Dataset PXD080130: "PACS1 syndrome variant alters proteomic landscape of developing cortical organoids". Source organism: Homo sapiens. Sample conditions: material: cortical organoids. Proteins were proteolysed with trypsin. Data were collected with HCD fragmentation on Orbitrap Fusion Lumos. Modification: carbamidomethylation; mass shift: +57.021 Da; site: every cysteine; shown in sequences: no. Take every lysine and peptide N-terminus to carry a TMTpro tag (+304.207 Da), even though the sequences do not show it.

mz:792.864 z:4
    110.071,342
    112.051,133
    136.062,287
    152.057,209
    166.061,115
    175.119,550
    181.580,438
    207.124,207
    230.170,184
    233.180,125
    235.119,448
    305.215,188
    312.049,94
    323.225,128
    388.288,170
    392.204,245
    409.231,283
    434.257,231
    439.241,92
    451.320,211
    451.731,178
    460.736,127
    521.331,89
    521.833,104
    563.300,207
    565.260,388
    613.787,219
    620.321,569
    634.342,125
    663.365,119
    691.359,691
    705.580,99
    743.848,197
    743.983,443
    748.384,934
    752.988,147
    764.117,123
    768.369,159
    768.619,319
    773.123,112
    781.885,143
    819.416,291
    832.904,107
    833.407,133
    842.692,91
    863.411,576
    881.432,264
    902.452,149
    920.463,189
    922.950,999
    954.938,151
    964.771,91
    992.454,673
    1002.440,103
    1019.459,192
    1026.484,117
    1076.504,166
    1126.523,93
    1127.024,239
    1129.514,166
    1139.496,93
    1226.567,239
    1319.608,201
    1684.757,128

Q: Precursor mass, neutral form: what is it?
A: It comes to 3167.427 Da, via (m/z − 1.00728) × 4.

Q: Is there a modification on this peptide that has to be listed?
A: Yes, this peptide has phosphorylation on T14.

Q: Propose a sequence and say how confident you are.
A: EEGAQTLEEDRAQT[+79.9663]PHEDGGPQPHR
P(correct): 99%
Alternatives: n/a

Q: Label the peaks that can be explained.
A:
  922.950 b14-H3PO4 2+
  748.384 y7
  691.359 b4
  992.454 y9
  863.411 y8
  620.321 b3
  175.119 y1
  235.119 internal PH
  565.260 y10 2+
  110.071 imm H
  768.619 parent-H3PO4 4+ M+1
  819.416 b5
  409.231 y3
  881.432 b13 2+
  392.204 y3-NH3
  1226.567 y11
  1127.024 y20-H3PO4 2+ M+1
  434.257 b1
  613.787 y11 2+
  207.124 internal PH-CO
  563.300 b2
  1019.459 y18-H3PO4 2+
  920.463 b6
  305.215 cleaved tag
  1129.514 y10
  768.369 parent-H3PO4 4+
  954.938 y17-H3PO4 2+
  902.452 b6-H2O
  781.885 b11 2+
  833.407 y15-H3PO4 2+ M+1
  634.342 y5
  663.365 a4
  832.904 y15-H3PO4 2+
  1126.523 y20-H3PO4 2+

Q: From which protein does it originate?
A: E3 ubiquitin-protein ligase TRIM56 (TRIM56, Q9BRZ2), residues 429 to 453.

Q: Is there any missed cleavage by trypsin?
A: 1: after R11.

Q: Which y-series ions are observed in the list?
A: y1, y3, y5, y7, y8, y9, y10 and y11.